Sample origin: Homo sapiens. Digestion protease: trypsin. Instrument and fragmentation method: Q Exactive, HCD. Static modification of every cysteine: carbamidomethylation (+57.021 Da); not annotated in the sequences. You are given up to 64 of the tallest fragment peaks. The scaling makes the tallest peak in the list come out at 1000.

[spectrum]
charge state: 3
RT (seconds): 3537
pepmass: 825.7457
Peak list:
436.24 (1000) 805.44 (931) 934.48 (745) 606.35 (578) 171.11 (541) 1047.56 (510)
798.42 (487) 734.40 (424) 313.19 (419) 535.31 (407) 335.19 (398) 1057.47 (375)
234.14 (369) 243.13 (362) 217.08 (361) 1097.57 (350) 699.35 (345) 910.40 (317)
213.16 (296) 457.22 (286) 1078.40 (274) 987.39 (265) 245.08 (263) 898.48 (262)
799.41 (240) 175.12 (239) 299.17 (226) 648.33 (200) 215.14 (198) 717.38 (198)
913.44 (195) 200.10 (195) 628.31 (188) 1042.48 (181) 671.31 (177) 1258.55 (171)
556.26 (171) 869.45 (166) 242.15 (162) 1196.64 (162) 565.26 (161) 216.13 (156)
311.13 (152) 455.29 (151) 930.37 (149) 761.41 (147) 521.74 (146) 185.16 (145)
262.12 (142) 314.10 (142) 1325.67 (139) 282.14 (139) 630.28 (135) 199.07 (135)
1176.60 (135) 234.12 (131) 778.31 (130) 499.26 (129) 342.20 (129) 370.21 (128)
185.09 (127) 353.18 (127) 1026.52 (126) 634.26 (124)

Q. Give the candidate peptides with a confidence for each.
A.
1. VAPSKWEAVDESELEAQAVTTSK | 0.99

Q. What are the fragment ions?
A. b2 171.11; int PS 185.09; int ES-18 199.07; int AQ 200.10; int EL-28 215.14; y2-18 216.13; int ES 217.08; y2 234.14; b5^2+ 242.15; int EL 243.13; int DE 245.08; int QAV 299.17; int PSK 313.19; y3 335.19; int AQAV 370.21; y4 436.24; y5 535.31; y6 606.35; int PSKWE 628.31; int PSKWEA 699.35; y7-17 717.38; y7 734.40; b7 798.42; y8 805.44; b8 869.45; y9 934.48; y10 1047.56; y11 1176.60

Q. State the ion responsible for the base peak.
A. For m/z 436.24, the assignment is y4: the last 4 residues (TTSK), charge 1+.

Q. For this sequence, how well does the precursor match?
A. The calculated m/z is 825.7465, so the error is -1.0 ppm.